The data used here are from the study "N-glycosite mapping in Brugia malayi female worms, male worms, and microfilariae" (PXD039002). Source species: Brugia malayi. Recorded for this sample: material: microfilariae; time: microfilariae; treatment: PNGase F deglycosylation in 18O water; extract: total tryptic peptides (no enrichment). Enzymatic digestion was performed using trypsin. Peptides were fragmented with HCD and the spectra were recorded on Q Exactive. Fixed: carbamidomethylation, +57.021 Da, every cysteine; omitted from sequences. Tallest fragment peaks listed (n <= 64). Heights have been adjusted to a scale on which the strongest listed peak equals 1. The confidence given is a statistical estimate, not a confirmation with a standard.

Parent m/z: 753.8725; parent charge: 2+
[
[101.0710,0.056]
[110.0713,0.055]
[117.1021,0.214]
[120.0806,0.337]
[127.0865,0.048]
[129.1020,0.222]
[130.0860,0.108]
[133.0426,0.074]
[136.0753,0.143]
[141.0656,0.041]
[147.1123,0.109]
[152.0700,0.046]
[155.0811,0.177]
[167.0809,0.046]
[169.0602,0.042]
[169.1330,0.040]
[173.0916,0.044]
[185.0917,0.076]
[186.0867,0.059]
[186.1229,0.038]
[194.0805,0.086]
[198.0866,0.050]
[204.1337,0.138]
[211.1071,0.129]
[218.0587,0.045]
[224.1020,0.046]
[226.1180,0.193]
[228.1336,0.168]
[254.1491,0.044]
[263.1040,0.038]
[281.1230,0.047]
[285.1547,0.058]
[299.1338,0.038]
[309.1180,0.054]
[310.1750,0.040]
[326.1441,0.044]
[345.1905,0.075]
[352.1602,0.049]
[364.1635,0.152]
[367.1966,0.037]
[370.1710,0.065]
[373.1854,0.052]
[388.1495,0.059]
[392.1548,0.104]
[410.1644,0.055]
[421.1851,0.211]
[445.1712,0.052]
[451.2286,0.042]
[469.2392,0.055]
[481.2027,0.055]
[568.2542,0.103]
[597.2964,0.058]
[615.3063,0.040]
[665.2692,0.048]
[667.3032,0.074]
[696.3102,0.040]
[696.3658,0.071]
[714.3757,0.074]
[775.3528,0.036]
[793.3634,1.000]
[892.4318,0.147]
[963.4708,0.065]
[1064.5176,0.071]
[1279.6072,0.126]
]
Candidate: VQGGTTAVPGAFGCGK (99%)
Formula: C64H103N19O21S; Theoretical neutral mass: 1505.7297 Da; Explained intensity: 69%; Source protein: H(+)-transporting two-sector ATPase (bma-vha-13, A0A0J9XZN0); Neutral mass: 1505.730 Da; Termini: one end was not made by the enzyme
Assignments: 101.0710: imm(Q); 120.0806: imm(F); 127.0865: internal PG-CO; 129.1020: y1-H2O; 130.0860: y1-NH3; 133.0426: imm(C(cam)); 147.1123: y1; 155.0811: internal PG; 173.0916: internal TA; 186.0867: internal QG; 186.1229: y2-H2O; 204.1337: y2; 211.1071: b2-NH3; 218.0587: internal GC; 226.1180: internal PGA; 228.1336: b2; 254.1491: internal VPG; 285.1547: b3; 364.1635: y3; 373.1854: internal PGAF; 421.1851: y4; 568.2542: y5; 597.2964: b7-H2O; 615.3063: b7; 696.3102: y7; 696.3658: b8-H2O; 714.3757: b8; 793.3634: y8; 892.4318: y9; 963.4708: y10; 1064.5176: y11; 1279.6072: y14